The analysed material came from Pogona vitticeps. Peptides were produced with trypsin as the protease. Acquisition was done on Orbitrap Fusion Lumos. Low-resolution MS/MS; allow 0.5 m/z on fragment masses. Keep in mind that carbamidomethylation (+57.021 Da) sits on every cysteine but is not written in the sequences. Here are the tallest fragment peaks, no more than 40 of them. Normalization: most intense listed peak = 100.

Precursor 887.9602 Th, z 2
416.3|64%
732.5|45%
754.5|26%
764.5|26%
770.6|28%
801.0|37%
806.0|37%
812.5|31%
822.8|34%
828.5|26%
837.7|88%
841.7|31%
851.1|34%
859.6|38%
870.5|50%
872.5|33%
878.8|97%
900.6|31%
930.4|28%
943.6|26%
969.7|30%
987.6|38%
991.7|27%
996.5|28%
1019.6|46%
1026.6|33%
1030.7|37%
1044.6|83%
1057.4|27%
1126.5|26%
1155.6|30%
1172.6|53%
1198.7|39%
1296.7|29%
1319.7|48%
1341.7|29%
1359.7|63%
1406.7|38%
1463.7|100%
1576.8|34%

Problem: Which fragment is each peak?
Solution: y4 416.3; y8 900.6; y9 +S 987.6; y10 +G 1044.6; y11 +Q 1172.6; y12 +F 1319.7; y13 +S 1406.7; y14 +G 1463.7; y14++ 732.5; y15 +I 1576.8; y16++ +P 837.7; b13 1359.7; b15++ +PA 764.5; y16-H2O++ 828.5; b13-H2O 1341.7; precursor-H2O++ 878.8

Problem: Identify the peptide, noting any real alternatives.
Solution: TPIGSFQGSLFSHPATK
Match confidence: very strong

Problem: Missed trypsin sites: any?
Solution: None were missed.

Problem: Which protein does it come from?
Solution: acetyl-CoA C-acetyltransferase (ACAT1, A0A6J0UHU2), residues 39 to 55.

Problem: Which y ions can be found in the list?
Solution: y4, y8, y9, y10, y11, y12, y13, y14, y15 and y16.